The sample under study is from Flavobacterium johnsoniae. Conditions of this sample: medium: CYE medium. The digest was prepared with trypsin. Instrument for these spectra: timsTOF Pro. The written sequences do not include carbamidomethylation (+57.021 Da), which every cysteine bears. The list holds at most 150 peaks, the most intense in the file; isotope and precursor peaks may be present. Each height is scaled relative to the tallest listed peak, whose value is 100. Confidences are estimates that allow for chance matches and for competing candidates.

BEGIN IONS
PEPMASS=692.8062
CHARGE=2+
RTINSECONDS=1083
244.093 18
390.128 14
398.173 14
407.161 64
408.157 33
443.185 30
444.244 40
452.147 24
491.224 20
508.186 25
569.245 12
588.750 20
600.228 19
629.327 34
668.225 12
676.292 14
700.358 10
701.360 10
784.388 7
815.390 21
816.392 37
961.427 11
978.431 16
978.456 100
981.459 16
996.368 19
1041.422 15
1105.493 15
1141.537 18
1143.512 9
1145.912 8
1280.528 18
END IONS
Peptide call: NEYYDAGQAPEK (strong)
PTMs: none; Monoisotopic mass: 1383.5943 Da; Error: +2.6 ppm; Explained intensity: 47%; Bond coverage: 6 of 11; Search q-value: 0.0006; Protein match: Isoleucine--tRNA ligase (ileS, A0A1M5S454); Protein positions: 416-427; Order not fixed by the main ion series: N1-E2, G7-Q8, A9-K12
Fragment annotation: 444.244 is y4, 629.327 is y6, 700.358 is y7, 815.390 is y8, 978.456 is y9, 1141.537 is y10, 244.093 is b2, 407.161 is b3, 961.427 is y9-NH3, 390.128 is b3-NH3, 668.225 is b5-NH3